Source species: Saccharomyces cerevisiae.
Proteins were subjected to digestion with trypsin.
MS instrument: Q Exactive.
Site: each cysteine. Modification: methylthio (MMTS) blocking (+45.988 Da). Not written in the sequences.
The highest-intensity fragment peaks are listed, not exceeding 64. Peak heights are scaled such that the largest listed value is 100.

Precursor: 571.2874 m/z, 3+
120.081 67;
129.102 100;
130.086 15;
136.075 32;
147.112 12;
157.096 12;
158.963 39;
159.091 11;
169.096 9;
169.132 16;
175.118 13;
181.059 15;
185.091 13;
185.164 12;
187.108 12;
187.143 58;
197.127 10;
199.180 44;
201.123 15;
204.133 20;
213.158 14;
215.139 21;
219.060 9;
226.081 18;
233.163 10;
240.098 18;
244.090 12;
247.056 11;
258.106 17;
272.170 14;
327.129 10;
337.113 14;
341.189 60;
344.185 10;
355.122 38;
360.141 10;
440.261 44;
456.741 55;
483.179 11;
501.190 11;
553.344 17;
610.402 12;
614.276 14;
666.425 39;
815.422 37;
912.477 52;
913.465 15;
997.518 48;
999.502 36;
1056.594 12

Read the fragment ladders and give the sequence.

With a charge of 3+, the precursor at m/z 571.2874 amounts to 1710.840 Da as a neutral molecule.

y ladder from the C-terminus, baseline water + proton = 19.018:
y1 147.112: +128.094 = K
y2 204.133: +57.021 = G
y3 341.189: +137.056 = H
y4 440.261: +99.072 = V
y5 553.344: +113.083 = L/I
y6 666.425: +113.081 = L/I
y7 815.422: +148.997 = C(+45.99)
y8 912.477: +97.055 = P
y9 999.502: +87.025 = S
Remaining mass between the last y ion and MH+: 712.35 = an unassigned stretch

The b ions, taken from the N-terminus, build up from a proton (1.007):
b2 244.090: +243.083 = a gap (could be D + Q, or E + N, or G + W, in either order)
b4 501.190: +257.100 = a gap (could be A + W, or E + Q, in either order)
b5 614.276: +113.086 = L/I

The complement of y 999.502 lies 99.08 from b 614.276: V

That gives [243.083][257.100]LVSPCLLVHGK; these steps do not settle the rest. Each L may be isoleucine.

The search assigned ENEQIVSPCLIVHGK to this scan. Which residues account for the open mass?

243.083: EN, 243.086 by calculation
257.100: EQ, 257.101 by calculation
Calculated mass 1710.843 Da; observed 1710.840 Da.

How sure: 99%
Peak identities: y1-H2O at 129.102, y1-NH3 at 130.086, y1 at 147.112, SP-CO internal at 157.096, SP internal at 185.091, IV-CO internal at 185.164, y2-NH3 at 187.108, y2 at 204.133, IV internal at 213.158, PC-CO internal at 219.060, b2-H2O at 226.081, EQ-H2O internal at 240.098, b2 at 244.090, PC internal at 247.056, EQ internal at 258.106, y3 at 341.189, b3-H2O at 355.122, PCL internal at 360.141, y4 at 440.261, y8(2+) at 456.741, b4-H2O at 483.179, b4 at 501.190, y5 at 553.344, b5 at 614.276, y6 at 666.425, y7 at 815.422, y8 at 912.477, y9 at 999.502